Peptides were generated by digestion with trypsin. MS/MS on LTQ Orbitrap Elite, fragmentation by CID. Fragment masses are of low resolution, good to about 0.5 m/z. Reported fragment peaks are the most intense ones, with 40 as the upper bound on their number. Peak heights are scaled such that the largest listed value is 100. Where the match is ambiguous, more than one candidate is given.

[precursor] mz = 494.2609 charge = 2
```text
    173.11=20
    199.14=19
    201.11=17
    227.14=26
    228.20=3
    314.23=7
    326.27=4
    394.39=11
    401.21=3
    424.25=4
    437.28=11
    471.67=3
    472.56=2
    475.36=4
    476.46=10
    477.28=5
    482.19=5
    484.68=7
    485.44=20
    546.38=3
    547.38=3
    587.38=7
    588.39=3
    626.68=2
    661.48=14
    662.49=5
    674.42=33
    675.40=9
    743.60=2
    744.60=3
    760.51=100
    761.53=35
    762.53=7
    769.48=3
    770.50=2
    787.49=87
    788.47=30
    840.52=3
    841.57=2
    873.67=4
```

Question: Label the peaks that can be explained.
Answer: 173.11 (a2); 201.11 (b2); 314.23 (b3); 394.39 (y6^2); 401.21 (b4); 424.25 (y3); 485.44 (prec-H2O^2); 546.38 (b5-H2O); 547.38 (b5-NH3); 587.38 (y4); 588.39 (y4 isotope); 674.42 (y5); 675.40 (y5 isotope); 769.48 (y6-H2O); 787.49 (y6); 788.47 (y6 isotope)

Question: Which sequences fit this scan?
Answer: SILSYYNK (99%)

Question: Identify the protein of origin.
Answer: K/Mg/Cd/Cu/Zn/Na/Ca/Na/H-transporting P-type ATPase (cadA, A0AB74R2C8), residues 542 to 549 (not unique: other genes encoding it, 1).